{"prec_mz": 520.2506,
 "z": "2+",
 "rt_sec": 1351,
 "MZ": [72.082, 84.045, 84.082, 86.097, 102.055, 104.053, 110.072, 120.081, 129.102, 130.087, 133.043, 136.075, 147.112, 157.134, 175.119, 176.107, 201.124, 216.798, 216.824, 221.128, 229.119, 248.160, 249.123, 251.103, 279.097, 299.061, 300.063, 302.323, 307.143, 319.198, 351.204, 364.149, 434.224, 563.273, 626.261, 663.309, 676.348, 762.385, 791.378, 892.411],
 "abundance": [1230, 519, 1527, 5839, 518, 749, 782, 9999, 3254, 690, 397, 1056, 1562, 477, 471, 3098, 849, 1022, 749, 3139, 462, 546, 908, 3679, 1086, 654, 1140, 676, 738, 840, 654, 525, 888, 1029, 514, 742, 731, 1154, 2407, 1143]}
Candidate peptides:
1. FTDIEDATK: 0.99
Modified residues: none
Precursor mass error: -0.3 ppm
Bond coverage: 7 of 8
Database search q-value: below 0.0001
Protein match: Pyruvate kinase (QR46_2469, A0A132NTY8)
Protein positions: 496-504
Taxon: Giardia duodenalis
Neutral mass: 1038.487 Da
Order not fixed by the main ion series: F1-T2
Annotation:
147.11	y1
248.16	y2
319.20	y3
434.22	y4
563.27	y5
676.35	y6
791.38	y7
249.12	b2
364.15	b3
129.10	y1-18
130.09	y1-17
221.13	a2
201.12	internal-DI-28
229.12	internal-DI
84.05	imm E-18
84.08	imm K-17
86.10	imm L/I
102.06	imm E
120.08	imm F

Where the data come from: The material is from Giardia duodenalis assemblage B. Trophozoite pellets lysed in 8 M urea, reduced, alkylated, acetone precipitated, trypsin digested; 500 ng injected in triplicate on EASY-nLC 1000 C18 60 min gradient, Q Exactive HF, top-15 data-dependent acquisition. Conditions of this sample: strain: WBC6; material: trophozoites; genotype: wild type (untransfected); medium: modified TYI-S-33. Peptides were generated by digestion with trypsin. Fragmentation: HCD; instrument: Q Exactive HF.